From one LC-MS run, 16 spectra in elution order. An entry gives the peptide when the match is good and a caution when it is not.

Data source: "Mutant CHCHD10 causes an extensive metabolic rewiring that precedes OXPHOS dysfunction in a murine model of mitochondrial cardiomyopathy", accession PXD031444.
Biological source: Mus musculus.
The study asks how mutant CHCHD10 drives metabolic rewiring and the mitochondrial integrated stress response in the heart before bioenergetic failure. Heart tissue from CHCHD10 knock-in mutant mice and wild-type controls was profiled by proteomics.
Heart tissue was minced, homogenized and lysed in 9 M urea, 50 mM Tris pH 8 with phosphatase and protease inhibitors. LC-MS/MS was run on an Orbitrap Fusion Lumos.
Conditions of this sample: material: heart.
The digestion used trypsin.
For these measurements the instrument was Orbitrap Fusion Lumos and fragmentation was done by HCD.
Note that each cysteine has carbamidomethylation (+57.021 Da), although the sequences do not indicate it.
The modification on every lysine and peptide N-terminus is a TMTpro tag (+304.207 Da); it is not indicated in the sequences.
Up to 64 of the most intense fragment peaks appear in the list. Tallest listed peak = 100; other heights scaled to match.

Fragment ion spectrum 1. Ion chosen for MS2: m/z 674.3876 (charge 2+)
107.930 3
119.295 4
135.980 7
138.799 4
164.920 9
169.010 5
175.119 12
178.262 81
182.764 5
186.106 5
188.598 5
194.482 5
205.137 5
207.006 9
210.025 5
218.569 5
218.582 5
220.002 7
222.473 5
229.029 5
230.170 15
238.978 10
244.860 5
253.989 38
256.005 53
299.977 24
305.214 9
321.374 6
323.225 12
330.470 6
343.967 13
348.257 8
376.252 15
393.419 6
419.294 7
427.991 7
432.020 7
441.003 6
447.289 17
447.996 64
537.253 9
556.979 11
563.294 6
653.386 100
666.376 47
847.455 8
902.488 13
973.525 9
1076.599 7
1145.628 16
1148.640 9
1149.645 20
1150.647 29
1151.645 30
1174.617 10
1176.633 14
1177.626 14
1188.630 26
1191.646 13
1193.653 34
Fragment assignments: nothing assigned
Proposed sequence: none found

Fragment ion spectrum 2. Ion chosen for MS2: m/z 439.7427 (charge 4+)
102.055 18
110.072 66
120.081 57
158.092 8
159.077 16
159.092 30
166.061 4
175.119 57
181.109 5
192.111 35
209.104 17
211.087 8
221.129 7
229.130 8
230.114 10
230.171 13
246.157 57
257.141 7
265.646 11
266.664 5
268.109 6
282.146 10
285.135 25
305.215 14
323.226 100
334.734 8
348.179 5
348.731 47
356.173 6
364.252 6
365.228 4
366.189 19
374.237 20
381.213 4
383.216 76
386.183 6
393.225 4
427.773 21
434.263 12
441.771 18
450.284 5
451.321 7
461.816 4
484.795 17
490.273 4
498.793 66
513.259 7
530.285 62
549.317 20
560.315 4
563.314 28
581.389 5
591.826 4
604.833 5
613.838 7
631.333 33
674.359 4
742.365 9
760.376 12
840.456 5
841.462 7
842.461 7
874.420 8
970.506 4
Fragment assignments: nothing assigned
Proposed sequence: none found

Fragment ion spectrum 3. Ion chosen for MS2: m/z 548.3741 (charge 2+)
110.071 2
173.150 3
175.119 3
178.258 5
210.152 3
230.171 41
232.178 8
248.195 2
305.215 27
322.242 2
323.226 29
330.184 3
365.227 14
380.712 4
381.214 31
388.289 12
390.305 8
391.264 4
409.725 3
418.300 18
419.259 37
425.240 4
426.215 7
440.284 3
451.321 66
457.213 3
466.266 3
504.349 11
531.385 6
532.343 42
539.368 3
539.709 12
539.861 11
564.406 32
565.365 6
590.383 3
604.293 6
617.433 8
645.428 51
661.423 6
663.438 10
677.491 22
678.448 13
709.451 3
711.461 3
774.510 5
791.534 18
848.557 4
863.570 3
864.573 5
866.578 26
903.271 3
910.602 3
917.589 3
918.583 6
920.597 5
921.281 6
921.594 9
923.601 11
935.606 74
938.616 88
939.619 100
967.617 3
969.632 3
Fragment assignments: nothing assigned
Proposed sequence: unknown

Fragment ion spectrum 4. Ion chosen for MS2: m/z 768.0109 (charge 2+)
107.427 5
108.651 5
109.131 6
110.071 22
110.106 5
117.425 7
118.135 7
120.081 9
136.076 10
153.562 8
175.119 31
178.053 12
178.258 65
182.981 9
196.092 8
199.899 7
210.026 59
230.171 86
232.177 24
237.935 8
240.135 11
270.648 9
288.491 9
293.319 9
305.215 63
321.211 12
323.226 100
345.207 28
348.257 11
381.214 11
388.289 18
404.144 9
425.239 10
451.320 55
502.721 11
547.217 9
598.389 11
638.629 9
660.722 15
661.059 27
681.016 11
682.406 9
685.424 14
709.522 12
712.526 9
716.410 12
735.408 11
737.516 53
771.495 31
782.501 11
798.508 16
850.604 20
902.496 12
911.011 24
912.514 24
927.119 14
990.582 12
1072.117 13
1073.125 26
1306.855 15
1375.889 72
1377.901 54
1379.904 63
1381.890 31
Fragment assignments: 175.119 [y1 +R], 598.389 [y5], 685.424 [y6 +S], 798.508 [y7 +I], 737.516 [b1 +K], 850.604 [b2 +I], 709.522 [a1], 305.215 [cleaved tag]
Proposed sequence: KISPVRAR
How sure: 0.30

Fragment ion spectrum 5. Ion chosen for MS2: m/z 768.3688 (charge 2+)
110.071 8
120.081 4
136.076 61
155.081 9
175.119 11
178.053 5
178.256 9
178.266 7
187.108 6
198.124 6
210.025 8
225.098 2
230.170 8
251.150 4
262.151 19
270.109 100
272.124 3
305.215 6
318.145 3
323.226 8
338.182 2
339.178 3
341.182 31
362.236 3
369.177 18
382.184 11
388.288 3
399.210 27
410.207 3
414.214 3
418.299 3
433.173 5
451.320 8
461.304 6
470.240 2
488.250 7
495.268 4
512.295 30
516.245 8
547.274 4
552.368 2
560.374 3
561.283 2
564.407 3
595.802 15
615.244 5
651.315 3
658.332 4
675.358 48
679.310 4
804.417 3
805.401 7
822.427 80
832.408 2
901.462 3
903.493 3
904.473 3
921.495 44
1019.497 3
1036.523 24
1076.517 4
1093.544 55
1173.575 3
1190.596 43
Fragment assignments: nothing assigned
Proposed sequence: not identified

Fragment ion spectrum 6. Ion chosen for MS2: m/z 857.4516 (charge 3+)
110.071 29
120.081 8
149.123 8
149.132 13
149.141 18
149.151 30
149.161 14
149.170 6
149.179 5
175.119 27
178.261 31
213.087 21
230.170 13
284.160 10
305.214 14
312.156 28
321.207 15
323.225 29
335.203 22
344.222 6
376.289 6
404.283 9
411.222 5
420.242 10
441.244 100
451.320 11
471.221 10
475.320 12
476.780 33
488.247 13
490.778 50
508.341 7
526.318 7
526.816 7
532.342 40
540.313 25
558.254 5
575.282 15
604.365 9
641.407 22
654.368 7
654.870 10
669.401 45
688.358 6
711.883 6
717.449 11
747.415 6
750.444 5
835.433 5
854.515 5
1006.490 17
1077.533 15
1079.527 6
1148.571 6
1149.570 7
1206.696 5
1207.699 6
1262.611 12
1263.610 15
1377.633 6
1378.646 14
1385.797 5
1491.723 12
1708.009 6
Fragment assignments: nothing assigned
Proposed sequence: no reliable match

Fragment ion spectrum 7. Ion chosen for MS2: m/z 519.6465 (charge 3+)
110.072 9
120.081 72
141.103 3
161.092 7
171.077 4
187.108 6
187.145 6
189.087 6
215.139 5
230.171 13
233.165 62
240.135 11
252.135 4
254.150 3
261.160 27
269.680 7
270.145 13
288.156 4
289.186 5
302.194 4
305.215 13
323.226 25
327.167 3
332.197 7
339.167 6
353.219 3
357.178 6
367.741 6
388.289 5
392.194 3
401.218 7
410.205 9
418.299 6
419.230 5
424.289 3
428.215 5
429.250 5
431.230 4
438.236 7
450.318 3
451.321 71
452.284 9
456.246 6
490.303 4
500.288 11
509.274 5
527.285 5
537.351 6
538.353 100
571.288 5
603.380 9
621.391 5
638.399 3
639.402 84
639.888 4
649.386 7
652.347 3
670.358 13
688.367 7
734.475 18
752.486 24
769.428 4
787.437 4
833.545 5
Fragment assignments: 451.321 [y1 +K], 538.353 [y2 +S], 269.680 [y2²⁺], 639.402 [y3 +T], 603.380 [b3 +GQL], 621.391 [y3-H2O], 305.215 [cleaved tag]
Proposed sequence: GQLLSDTSK
How sure: 0.30

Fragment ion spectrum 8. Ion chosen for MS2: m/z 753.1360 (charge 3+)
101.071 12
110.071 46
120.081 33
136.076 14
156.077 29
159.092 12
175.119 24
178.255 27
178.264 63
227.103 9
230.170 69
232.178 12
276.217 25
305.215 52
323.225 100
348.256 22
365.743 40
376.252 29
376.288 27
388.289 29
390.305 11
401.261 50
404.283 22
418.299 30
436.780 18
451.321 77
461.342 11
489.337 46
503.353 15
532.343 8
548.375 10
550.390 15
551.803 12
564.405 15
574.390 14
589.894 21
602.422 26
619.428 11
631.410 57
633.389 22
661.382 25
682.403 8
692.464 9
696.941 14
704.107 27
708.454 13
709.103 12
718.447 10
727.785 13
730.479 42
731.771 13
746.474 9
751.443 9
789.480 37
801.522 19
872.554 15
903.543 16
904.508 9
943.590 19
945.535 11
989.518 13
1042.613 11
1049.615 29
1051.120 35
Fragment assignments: nothing assigned
Proposed sequence: no confident match

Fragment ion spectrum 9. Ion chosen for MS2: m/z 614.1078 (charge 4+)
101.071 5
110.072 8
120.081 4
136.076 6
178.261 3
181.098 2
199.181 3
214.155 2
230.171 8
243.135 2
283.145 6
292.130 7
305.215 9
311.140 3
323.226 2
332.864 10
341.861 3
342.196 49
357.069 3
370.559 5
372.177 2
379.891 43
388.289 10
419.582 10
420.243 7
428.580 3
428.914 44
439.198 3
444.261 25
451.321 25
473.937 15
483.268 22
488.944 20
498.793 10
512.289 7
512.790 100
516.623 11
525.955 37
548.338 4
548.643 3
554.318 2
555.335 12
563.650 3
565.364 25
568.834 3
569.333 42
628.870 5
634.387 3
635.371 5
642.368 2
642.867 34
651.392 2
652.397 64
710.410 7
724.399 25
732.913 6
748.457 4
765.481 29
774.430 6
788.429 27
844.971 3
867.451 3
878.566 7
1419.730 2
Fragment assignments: 844.971 [y14²⁺], 563.650 [y14³⁺], 565.364 [b2 +FL], 652.397 [b3 +S], 765.481 [b4 +L], 634.387 [b3-H2O], 101.071 [immonium Q], 120.081 [immonium F], 305.215 [cleaved tag]
Proposed sequence: FLSLSVGQTTLSRERWLR
How sure: 0.25

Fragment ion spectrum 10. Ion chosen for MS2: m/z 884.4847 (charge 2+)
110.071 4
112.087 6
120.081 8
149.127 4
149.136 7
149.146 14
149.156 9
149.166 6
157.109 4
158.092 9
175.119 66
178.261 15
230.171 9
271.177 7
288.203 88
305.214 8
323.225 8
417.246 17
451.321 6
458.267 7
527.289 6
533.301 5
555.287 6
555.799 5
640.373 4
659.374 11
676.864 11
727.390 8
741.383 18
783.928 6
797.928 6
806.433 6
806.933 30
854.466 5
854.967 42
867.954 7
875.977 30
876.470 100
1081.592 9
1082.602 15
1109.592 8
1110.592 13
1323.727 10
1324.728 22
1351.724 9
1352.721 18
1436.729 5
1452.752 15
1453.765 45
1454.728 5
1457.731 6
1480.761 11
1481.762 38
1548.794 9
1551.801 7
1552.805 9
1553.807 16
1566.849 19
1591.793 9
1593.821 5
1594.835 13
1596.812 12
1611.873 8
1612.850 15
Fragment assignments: 175.119 [y1 +R], 288.203 [y2 +L], 417.246 [y3 +E], 659.374 [y5 +LE], 806.433 [b4], 1109.592 [b6 +RF], 1351.724 [b8 +LE], 1480.761 [b9 +E], 157.109 [y1-H2O], 158.092 [y1-NH3], 271.177 [y2-NH3], 1323.727 [a8], 875.977 [prec-NH3²⁺], 112.087 [immonium R-NH3], 120.081 [immonium F], 305.214 [cleaved tag]
Proposed sequence: SEERRFLEELR
How sure: 0.50

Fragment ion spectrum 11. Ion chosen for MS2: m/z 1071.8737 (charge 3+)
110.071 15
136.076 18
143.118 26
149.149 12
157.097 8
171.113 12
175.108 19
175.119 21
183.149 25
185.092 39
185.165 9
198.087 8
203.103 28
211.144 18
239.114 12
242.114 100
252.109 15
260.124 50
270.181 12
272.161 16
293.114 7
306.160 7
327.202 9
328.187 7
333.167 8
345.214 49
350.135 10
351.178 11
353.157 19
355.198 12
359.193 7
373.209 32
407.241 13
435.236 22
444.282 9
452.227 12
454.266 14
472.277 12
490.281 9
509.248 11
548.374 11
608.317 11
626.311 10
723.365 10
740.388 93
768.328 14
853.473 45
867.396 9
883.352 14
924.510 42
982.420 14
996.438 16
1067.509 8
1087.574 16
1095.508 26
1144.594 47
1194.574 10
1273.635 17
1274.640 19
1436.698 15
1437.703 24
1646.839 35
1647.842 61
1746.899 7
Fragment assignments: nothing assigned
Proposed sequence: no peptide assigned

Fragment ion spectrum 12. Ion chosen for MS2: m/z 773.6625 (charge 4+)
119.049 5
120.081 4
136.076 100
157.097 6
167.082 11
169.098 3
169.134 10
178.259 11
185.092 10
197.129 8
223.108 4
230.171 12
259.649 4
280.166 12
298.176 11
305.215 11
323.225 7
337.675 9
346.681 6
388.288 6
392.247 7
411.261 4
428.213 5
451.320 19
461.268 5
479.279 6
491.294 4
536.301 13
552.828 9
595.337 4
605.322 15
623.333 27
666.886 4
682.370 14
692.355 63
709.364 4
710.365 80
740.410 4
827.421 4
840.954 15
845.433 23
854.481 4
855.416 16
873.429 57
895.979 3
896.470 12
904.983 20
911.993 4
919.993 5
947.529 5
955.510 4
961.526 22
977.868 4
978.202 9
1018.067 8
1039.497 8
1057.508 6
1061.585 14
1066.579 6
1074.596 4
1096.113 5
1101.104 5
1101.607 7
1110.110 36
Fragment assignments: nothing assigned
Proposed sequence: not identified

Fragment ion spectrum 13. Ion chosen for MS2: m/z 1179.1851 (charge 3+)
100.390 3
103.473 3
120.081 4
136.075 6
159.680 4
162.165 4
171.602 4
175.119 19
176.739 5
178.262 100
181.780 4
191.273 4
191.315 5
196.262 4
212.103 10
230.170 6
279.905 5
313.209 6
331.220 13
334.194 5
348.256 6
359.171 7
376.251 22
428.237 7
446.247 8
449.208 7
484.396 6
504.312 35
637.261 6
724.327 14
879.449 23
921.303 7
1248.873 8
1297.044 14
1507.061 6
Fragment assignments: nothing assigned
Proposed sequence: not identified

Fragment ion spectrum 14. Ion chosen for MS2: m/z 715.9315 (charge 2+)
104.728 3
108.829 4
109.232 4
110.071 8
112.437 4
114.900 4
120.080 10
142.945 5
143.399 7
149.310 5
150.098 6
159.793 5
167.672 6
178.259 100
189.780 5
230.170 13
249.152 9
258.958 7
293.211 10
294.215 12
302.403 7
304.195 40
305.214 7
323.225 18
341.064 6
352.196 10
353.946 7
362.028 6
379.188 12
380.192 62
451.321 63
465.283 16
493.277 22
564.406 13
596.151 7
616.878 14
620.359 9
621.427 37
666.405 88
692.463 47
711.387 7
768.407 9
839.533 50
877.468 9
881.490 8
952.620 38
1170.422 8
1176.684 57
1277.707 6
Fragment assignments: nothing assigned
Proposed sequence: not identified

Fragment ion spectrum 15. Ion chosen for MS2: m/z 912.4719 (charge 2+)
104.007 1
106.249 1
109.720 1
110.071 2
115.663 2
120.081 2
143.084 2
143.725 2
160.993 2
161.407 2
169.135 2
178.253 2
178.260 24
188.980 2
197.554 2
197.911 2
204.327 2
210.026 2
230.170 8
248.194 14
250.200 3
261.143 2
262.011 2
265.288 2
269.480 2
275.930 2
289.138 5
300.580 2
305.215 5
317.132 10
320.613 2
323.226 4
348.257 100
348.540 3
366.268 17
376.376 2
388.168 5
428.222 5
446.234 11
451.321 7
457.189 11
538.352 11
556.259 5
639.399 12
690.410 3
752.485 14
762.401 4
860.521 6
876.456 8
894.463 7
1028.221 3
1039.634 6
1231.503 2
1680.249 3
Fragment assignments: nothing assigned
Proposed sequence: unassigned

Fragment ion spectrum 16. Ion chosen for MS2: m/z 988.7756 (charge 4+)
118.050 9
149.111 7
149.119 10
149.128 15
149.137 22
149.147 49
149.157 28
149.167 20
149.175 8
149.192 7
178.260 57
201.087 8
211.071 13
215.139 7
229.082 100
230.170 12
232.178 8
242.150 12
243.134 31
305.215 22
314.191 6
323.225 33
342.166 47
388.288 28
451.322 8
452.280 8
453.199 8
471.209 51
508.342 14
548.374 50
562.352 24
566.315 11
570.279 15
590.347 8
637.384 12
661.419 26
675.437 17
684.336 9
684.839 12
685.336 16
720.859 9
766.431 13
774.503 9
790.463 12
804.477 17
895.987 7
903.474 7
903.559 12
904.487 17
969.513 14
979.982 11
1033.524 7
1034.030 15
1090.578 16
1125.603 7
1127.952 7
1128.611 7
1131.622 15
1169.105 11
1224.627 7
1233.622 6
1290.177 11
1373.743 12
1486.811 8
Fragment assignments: nothing assigned
Proposed sequence: no peptide assigned